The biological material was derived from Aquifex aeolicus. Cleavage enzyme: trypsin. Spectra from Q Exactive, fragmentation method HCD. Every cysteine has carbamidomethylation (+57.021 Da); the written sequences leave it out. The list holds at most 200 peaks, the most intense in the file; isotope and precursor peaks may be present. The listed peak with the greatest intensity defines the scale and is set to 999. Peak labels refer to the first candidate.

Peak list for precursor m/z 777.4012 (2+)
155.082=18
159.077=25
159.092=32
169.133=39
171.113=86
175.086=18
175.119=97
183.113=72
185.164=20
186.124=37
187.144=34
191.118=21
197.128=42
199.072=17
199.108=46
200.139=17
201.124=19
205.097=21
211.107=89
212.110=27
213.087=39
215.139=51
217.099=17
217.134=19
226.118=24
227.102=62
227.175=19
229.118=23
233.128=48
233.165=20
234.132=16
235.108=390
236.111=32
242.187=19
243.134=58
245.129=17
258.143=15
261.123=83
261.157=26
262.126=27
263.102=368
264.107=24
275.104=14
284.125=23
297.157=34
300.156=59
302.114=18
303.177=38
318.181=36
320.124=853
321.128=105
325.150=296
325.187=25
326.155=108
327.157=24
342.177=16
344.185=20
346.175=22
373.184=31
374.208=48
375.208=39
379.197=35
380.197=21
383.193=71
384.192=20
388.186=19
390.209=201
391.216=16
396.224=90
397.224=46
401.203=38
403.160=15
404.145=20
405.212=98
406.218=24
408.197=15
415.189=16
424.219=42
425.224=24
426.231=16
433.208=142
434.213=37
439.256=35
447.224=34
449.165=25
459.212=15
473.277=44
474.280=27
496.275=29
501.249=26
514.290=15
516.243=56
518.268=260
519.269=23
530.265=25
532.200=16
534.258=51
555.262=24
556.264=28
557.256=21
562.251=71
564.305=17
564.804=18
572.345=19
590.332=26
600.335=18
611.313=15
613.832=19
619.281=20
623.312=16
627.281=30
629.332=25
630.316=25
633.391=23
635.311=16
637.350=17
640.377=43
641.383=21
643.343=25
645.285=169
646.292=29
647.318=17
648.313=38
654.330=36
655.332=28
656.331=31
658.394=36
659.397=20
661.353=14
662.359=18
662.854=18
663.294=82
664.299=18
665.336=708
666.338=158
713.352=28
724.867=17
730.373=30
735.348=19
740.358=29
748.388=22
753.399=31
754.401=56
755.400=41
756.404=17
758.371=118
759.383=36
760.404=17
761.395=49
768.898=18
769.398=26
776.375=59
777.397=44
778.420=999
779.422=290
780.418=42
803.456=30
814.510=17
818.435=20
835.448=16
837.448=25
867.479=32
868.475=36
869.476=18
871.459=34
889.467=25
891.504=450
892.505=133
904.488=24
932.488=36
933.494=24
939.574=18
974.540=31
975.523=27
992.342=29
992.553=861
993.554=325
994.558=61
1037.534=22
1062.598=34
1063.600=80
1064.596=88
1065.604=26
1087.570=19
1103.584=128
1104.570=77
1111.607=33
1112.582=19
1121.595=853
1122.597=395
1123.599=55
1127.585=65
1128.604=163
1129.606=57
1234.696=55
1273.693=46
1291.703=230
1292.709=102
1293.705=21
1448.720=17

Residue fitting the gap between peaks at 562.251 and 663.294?
The gap comes to 101.043. The residue that fits is threonine (T), residue mass 101.048.

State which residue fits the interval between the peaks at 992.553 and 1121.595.
A gap of 129.042 fits glutamate (E), residue mass 129.043.

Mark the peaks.
  175.119 y1
  303.177 y2
  390.209 y3
  518.268 y4
  665.336 y5
  891.504 y7
  992.553 y8
  1121.595 y9
  1291.703 y11
  263.102 b2
  320.124 b3
  433.208 b4
  562.251 b5
  663.294 b6
  889.467 b8
  373.184 y3-NH3
  648.313 y5-NH3
  760.404 y6-H2O
  761.395 y6-NH3
  974.540 y8-H2O
  975.523 y8-NH3
  1103.584 y9-H2O
  1104.570 y9-NH3
  1273.693 y11-H2O
  637.350 y11-H2O++
  302.114 b3-H2O
  645.285 b6-H2O
  758.371 b7-H2O
  871.459 b8-H2O
  235.108 a2
  405.212 a4
  534.258 a5
  777.397 prec++
  171.113 int(GL)
  187.144 int(TI-CO)
  197.128 int(TI-H2O)
  205.097 int(FG)
  215.139 int(TI)
  227.175 int(IL)
  243.134 int(LE)
  300.156 int(GLE)
  318.181 int(FGL)
  401.203 int(GLET)
  447.224 int(FGLE)
  236.111 a2 13C
  264.107 b2 13C
  321.128 b3 13C
  391.216 y3 13C
  406.218 a4 13C
  434.213 b4 13C
  519.269 y4 13C
  646.292 b6-H2O 13C
  664.299 b6 13C
  666.338 y5 13C
  892.505 y7 13C
  993.554 y8 13C
  994.558 y8 13C2
  1122.597 y9 13C
  1123.599 y9 13C2
  1292.709 y11 13C
  1293.705 y11 13C2

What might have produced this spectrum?
- DFGLETILFQSQR: very strong, 99%

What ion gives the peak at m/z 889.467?
Identity of m/z 889.467: b8 - the first 8 residues (DFGLETIL), charge 1+.

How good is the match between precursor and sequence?
Calc. m/z 777.4016, error -0.5 ppm.

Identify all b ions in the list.
b2, b3, b4, b5, b6 and b8.

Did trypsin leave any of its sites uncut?
No site was missed.